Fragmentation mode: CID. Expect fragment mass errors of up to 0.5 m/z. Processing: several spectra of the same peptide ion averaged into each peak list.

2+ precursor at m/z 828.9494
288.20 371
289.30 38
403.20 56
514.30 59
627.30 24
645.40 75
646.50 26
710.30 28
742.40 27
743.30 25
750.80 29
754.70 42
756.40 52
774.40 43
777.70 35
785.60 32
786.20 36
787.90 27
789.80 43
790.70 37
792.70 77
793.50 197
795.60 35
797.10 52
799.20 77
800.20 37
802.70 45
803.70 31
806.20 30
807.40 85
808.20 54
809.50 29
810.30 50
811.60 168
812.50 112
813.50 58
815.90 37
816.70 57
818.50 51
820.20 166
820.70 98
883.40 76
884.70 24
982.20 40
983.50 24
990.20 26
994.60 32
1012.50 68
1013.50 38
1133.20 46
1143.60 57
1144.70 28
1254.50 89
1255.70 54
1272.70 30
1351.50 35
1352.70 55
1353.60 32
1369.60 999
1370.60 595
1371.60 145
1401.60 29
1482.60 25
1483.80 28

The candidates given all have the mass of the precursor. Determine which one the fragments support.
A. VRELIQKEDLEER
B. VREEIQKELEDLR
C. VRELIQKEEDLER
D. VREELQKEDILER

The peptide is VREEIQKELEDLR (B).

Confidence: 0.99
Ions assigned: y_2 = 288.20, y_3 = 403.20, y_5 = 645.40, y_5 13C = 646.50, y_6-18 = 756.40, y_6 = 774.40, precursor-18^2 = 820.20, b_7 = 883.40, b_8-18 = 994.60, y_9 = 1143.60, y_9 13C = 1144.70, b_10 = 1254.50, y_10 = 1272.70, b_11-17 = 1352.70, b_11-17 13C = 1353.60, b_11 = 1369.60, b_11 13C = 1370.60, y_11 = 1401.60, b_12 = 1482.60